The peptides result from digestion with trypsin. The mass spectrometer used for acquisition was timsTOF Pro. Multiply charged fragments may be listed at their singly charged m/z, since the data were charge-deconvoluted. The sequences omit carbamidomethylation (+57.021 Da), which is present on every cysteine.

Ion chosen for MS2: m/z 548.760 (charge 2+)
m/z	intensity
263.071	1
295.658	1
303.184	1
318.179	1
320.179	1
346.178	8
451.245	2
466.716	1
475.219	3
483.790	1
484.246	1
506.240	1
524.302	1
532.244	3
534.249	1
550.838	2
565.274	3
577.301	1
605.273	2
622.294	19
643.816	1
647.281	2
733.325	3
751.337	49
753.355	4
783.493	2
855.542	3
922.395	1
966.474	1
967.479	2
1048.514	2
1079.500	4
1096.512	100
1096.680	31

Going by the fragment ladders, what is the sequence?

The precursor ion at m/z 548.760 carries charge 2+, so its neutral mass is 1095.505 Da.

The y ladder begins at 19.018 (water plus a proton) and is read from the C-terminus:
y2 303.184: +284.166 = perhaps Q + R (order unknown)
y4 565.274: +262.090 = perhaps D + F, or M + M (order unknown)
y5 622.294: +57.020 = G
y6 751.337: +129.043 = E
Interval from the last y ion to the full peptide (MH+): 345.18 = an unresolved gap

The b-ion series, read from the N-terminus, with a start of 1.007 (one proton):
b? 346.178: +345.171 = an unresolved gap
b? 475.219: +129.041 = E
b? 532.244: +57.025 = G
b? 647.281: +115.037 = D
b? 922.395: +275.114 = perhaps F + Q, or K + M(+15.99) (order unknown)
From the final b ion to the whole peptide (MH+ minus water): 156.11 = R

From b 647.281, y 303.184 and the neutral mass: 147.06 = F
From b 922.395, y 303.184 and the neutral mass: 128.06 = Q

The steps fix {345.171}EGDFQR, where a mass stands for residues that they leave open.

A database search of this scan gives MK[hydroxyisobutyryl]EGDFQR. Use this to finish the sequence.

345.171 Da is MK[hydroxyisobutyryl], whose residues add up to 345.172.
Peptide mass: 1095.502 Da (calculated).

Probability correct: 90%
Ions assigned:
303.184,y(2)
318.179,a(2)
346.178,b(2)
475.219,b(3)
532.244,b(4)
565.274,y(4)
605.273,y(5)-NH3
622.294,y(5)
647.281,b(5)
733.325,y(6)-H2O
751.337,y(6)
922.395,b(7)
1096.512,prec